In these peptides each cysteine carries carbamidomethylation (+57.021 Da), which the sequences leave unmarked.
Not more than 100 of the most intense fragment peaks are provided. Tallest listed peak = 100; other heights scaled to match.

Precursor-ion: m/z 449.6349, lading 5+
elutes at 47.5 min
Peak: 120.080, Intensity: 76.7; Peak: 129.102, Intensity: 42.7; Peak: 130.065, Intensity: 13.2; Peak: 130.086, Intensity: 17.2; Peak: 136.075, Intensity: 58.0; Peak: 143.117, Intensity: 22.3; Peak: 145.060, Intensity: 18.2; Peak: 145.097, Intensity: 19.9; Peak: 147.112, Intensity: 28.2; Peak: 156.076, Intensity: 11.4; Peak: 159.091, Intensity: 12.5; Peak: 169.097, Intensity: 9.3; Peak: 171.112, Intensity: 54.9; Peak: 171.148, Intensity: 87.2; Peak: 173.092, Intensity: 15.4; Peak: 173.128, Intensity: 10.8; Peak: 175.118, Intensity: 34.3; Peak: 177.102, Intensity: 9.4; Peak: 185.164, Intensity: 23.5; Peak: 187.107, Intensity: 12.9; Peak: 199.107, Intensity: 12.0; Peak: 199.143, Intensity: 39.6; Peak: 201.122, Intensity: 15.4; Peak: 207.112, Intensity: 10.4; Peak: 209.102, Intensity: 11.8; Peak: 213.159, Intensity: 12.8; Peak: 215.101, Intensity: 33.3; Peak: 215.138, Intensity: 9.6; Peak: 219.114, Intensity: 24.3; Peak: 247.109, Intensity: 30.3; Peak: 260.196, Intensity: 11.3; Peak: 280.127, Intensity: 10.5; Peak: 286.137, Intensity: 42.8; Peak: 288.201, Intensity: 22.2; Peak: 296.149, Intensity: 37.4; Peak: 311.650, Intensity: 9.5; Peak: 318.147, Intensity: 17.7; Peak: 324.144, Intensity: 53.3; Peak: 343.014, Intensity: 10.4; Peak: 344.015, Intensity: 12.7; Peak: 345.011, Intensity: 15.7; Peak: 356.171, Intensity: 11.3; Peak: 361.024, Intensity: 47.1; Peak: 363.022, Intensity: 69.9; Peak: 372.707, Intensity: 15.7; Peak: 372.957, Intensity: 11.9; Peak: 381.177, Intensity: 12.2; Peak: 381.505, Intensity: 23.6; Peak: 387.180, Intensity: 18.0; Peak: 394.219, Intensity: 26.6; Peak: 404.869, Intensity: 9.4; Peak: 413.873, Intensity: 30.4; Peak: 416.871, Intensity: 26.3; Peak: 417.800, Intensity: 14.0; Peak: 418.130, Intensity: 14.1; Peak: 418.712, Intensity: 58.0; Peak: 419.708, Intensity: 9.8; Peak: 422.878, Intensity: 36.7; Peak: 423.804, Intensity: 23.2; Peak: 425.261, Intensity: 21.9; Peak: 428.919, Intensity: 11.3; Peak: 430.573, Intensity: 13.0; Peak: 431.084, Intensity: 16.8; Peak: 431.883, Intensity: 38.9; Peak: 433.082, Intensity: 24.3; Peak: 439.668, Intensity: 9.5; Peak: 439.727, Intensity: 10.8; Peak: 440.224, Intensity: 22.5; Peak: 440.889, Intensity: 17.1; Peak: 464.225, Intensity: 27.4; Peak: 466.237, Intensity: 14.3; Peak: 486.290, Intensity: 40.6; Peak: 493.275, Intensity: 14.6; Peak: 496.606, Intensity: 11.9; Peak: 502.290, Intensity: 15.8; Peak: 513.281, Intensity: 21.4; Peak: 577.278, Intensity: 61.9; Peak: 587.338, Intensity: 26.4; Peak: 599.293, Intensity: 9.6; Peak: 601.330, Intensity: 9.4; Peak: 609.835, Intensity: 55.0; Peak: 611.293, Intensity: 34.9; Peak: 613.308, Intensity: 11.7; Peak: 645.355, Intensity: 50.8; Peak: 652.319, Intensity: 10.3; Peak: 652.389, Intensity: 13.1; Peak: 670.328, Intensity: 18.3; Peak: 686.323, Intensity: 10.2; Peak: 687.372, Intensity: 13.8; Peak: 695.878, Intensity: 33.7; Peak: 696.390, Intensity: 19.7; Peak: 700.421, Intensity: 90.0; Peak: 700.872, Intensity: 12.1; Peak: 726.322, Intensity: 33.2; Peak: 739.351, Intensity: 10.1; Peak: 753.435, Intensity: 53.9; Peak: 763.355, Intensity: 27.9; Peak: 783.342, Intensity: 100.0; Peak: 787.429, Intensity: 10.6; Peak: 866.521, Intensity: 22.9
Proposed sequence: SGFAHVSAPTAGGTHITQVHIR [99%]
Modified residues: none; Chemical formula: C98H154N32O29; Precursor mass error: -7.9 ppm; Explained intensity: 20%; Bonds covered: 14 of 21; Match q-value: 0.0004; Protein match: Proline rich 33 (Prr33, A0A571BD03); Neutral mass: 2243.138 Da
What each peak is: 120.08 (immonium F), 145.06 (b2), 175.12 (y1), 288.20 (y2), 356.17 (int(FAH)), 425.26 (y3), 430.57 (y12^3), 466.24 (int(TQVH)), 496.61 (y14^3), 502.29 (y8^2), 599.29 (b6), 601.33 (y11-NH3^2), 609.84 (y11^2), 645.36 (y12^2), 652.39 (y5), 686.32 (b7), 687.37 (y13-NH3^2), 695.88 (y13^2), 739.35 (b8-H2O), 753.44 (y6), 866.52 (y7)

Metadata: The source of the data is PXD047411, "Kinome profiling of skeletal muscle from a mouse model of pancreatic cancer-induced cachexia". Sample: Mus musculus. Sample details: strain: C57BL/6J; material: quadriceps muscle; extract: multiplexed kinase inhibitor bead enrichment. Enzyme used for proteolysis: trypsin. Setup: Q Exactive HF, HCD.